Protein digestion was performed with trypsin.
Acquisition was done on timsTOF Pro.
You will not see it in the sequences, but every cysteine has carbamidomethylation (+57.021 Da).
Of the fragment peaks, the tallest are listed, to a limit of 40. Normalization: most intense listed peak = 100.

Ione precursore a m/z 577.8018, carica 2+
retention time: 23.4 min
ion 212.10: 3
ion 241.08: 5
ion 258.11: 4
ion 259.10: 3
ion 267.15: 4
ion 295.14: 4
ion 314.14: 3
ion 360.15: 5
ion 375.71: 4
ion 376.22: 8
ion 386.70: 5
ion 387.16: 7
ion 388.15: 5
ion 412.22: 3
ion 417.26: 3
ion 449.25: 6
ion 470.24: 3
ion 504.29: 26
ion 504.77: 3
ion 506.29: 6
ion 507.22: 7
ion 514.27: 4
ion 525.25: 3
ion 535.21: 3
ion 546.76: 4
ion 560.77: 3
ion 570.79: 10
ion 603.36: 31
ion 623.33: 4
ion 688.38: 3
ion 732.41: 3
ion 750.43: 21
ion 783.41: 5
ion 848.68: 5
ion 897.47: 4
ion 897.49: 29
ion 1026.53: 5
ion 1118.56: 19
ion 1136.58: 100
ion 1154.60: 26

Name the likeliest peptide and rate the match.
{"QEFFVSNKR": "99%"}

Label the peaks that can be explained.
| m/z | ion |
|---|---|
| 258.11 | b2+ |
| 375.71 | y6++ |
| 387.16 | b3-H2O+ |
| 388.15 | b3-NH3+ |
| 417.26 | y3+ |
| 449.25 | y7++ |
| 504.29 | y4+ |
| 504.77 | y8-H2O++ |
| 535.21 | b4-NH3+ |
| 603.36 | y5+ |
| 732.41 | y6-H2O+ |
| 750.43 | y6+ |
| 897.49 | y7+ |
| 1026.53 | y8+ |
| 1154.60 | prec+ |